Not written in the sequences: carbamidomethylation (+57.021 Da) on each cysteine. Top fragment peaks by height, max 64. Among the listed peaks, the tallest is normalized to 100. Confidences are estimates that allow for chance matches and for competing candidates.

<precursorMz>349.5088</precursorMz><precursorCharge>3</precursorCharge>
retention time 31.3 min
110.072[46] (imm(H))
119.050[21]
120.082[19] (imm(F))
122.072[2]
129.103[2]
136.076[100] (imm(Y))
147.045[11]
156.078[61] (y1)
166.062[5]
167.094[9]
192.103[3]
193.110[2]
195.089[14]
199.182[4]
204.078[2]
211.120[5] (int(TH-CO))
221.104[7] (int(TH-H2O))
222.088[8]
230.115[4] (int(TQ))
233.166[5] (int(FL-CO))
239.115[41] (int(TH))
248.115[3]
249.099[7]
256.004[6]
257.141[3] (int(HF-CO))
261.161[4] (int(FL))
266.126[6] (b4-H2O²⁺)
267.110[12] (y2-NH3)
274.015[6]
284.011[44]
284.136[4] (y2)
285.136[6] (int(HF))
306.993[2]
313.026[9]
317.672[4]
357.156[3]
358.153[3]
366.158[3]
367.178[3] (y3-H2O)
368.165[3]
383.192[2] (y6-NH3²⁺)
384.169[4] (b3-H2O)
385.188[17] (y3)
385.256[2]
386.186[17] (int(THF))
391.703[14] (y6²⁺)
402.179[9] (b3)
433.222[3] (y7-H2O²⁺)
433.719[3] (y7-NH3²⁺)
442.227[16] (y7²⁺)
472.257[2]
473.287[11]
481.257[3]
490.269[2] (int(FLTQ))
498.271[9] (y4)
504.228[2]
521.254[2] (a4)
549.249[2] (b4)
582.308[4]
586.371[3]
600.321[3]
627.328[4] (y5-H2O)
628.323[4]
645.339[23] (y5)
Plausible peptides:
  YTHFLTQH (secure)
Modified residues: none
Molecular formula: C49H67N13O13
Calculated monoisotopic mass: 1045.4981 Da
Precursor mass error: +6.1 ppm
Protein: Angiogenin (ANG, P03950)
Protein's organism: Homo sapiens
Precursor neutral mass: 1045.505 Da

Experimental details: The biological source of the sample is Homo sapiens. Fragmentation was done with HCD.